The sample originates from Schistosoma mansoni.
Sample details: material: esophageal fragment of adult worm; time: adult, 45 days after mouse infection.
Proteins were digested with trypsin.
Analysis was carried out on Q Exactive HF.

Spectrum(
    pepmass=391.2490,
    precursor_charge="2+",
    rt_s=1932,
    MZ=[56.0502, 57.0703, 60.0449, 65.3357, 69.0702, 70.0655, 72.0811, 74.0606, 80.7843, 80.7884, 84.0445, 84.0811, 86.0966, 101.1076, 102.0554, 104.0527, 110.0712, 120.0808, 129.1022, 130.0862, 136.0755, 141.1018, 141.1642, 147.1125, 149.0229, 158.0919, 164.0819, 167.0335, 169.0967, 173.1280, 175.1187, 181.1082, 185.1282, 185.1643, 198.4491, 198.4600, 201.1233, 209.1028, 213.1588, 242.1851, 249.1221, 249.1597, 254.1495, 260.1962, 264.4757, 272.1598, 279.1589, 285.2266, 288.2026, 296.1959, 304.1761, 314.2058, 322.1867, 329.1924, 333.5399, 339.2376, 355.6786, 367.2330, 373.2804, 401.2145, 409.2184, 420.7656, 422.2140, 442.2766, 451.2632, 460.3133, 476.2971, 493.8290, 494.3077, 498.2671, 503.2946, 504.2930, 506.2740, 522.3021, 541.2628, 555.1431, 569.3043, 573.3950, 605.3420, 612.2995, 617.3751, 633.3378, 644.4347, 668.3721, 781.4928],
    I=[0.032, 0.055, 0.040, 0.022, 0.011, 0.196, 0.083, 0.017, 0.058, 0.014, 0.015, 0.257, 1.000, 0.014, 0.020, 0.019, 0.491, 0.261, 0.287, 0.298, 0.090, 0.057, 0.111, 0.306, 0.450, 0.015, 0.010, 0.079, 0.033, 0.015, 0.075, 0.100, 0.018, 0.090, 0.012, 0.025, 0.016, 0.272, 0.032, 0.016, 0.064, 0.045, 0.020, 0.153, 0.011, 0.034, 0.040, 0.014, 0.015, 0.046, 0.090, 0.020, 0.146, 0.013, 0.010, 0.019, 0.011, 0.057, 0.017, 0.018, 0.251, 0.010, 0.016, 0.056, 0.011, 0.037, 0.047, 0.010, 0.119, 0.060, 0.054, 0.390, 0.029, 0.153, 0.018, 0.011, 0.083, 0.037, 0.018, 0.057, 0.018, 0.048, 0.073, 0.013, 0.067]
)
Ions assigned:
imm. S 60.0449
imm. K-NH3 84.0811
imm. L/I 86.0966
imm. K 101.1076
imm. H 110.0712
y(1)-H2O 129.1022
y(1)-NH3 130.0862
y(1) 147.1125
internal LS-CO 173.1280
a(2) 181.1082
internal AL 185.1282
internal LS 201.1233
b(2) 209.1028
y(2)-H2O 242.1851
internal ALS-H2O 254.1495
y(2) 260.1962
internal ALS 272.1598
b(3)-H2O 304.1761
y(6)-NH3^2 314.2058
b(3) 322.1867
y(3) 373.2804
b(4) 409.2184
y(4) 460.3133
a(5) 494.3077
b(5)-H2O 504.2930
b(5) 522.3021
y(5) 573.3950
b(6)-H2O 617.3751
y(6) 644.4347
precursor 781.4928
Possible identities:
* HALSILK (0.99)
Modified residues: none
Molecular formula: C36H64N10O9
Intensity explained: 63%
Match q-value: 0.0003
Source protein: Proteasome subunit alpha type (A0A3Q0KE53)
Location: 205-211
Taxon: Schistosoma mansoni
Observed mass: 780.483 Da